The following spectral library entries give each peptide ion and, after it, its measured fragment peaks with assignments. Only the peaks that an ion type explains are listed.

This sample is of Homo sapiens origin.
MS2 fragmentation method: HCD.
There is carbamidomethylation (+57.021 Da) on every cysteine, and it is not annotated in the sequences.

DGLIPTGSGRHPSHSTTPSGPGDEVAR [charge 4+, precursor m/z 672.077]
[173.055, 5] b2
[175.119, 5] y1
[258.144, 21] a3
[286.139, 97] b3
[372.187, 28] y7++
[399.225, 4] b4
[474.264, 17] y4
[492.739, 23] y10++
[589.294, 4] y5
[646.315, 21] y6
[743.365, 26] y7
[763.028, 100] y23+++
[800.392, 15] y8
[887.415, 11] y9
[984.469, 49] y10
[1085.514, 5] y11
[1186.571, 5] y12
Estimated confidence: 0.99

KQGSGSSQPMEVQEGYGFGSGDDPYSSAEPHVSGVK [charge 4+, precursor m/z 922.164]
[129.102, 14] y1-H2O
[136.076, 14] imm. Y
[358.142, 35] PME internal
[390.234, 27] y4
[457.210, 13] PMEV internal
[527.248, 16] b6-H2O
[545.263, 13] b6
[559.250, 15] b11++
[585.272, 12] PMEVQ internal
[679.340, 51] y13++
[714.315, 13] PMEVQE internal
[723.413, 100] y7
[737.340, 15] b14++
[742.351, 15] b8-H2O
[760.358, 81] b8
[822.878, 14] y16++
[852.456, 15] y8
[866.389, 19] y17++
[894.901, 43] y18++
[968.445, 23] y19++
[988.445, 19] b10
[996.953, 44] y20++
[1010.537, 33] y10
[1078.485, 12] y21++
[1097.560, 43] y11
[1106.995, 48] y22++
[1117.495, 35] b11
[1171.509, 17] y23++
[1216.564, 36] b12
[1357.675, 52] y13
Estimated confidence: 0.99

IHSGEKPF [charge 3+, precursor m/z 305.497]
[110.072, 83] imm. H
[120.082, 51] imm. F
[166.087, 11] y1
[223.156, 10] a2
[225.099, 32] HS internal
[226.156, 14] KP internal
[251.151, 68] b2
[263.140, 100] y2
[320.173, 6] b3-H2O
[338.184, 11] b3
[377.194, 10] b4-H2O
[391.236, 19] y3
[392.195, 25] y7-H2O++
[395.207, 7] b4
[401.200, 13] y7++
[411.164, 12] HSGE internal
[646.320, 7] y6-H2O
[664.329, 7] y6
Estimated confidence: 0.90
Other contenders: LHSGEKPF, probability 0.10

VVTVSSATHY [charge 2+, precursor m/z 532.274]
[110.071, 13] imm. H
[171.149, 100] a2
[173.128, 32] VT-CO internal
[183.113, 3] VT-H2O internal
[199.144, 42] b2
[201.123, 12] VT internal
[239.113, 9] TH internal
[282.181, 26] b3-H2O
[300.191, 12] b3
[301.128, 9] y2-H2O
[319.139, 39] y2
[381.251, 5] b4-H2O
[420.186, 14] y3
[473.735, 3] y9-H2O++
[491.225, 4] y4
[578.256, 10] y5
[647.277, 7] y6-H2O
[665.288, 46] y6
[764.355, 11] y7
[847.390, 5] y8-H2O
[865.402, 35] y8
Estimated confidence: 0.99